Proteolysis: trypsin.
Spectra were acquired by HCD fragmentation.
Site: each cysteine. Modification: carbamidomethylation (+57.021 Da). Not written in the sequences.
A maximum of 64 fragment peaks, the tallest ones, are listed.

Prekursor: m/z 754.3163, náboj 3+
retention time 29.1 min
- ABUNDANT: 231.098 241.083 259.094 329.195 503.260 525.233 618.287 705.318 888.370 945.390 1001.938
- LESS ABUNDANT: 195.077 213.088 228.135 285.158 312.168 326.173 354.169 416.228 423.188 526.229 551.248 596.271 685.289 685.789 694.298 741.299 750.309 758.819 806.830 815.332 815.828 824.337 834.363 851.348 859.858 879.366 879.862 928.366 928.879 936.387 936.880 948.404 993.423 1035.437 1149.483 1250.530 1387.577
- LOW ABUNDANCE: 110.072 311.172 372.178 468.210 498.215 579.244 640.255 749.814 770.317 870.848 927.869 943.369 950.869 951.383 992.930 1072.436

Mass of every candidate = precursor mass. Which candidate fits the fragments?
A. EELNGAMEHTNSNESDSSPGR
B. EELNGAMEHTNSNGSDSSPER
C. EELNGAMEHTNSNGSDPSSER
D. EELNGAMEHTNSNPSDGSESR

The answer is A, EELNGAMEHTNSNESDSSPGR. Count of matched b and y ions: 20 for A, 15 for B, 15 for C and 15 for D.

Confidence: 0.99
What each peak is:
110.072  H immonium
228.135  internal LN
231.098  a_2
241.083  b_2-H2O
259.094  b_2
285.158  internal LNG
312.168  y_3-NH3
329.195  y_3
354.169  b_3-H2O
372.178  b_3
416.228  y_4
468.210  b_4-H2O
503.260  y_5
525.233  b_5-H2O
596.271  b_6-H2O
618.287  y_6
685.289  y_13-H2O²⁺
685.789  y_13-NH3²⁺
694.298  y_13²⁺
705.318  y_7
749.814  y_14-H2O²⁺
750.309  y_14-NH3²⁺
758.819  y_14²⁺
815.332  y_15-H2O²⁺
815.828  y_15-NH3²⁺
824.337  y_15²⁺
834.363  y_8
851.348  y_16-NH3²⁺
859.858  y_16²⁺
870.848  b_16-H2O²⁺
879.366  y_17-H2O²⁺
879.862  y_17-H2O²⁺ iso1
888.370  y_17²⁺
936.387  y_18-H2O²⁺
936.880  y_18-NH3²⁺
945.390  y_18²⁺
948.404  y_9
992.930  y_19-H2O²⁺
1001.938  y_19²⁺
1035.437  y_10
1149.483  y_11
1250.530  y_12
1387.577  y_13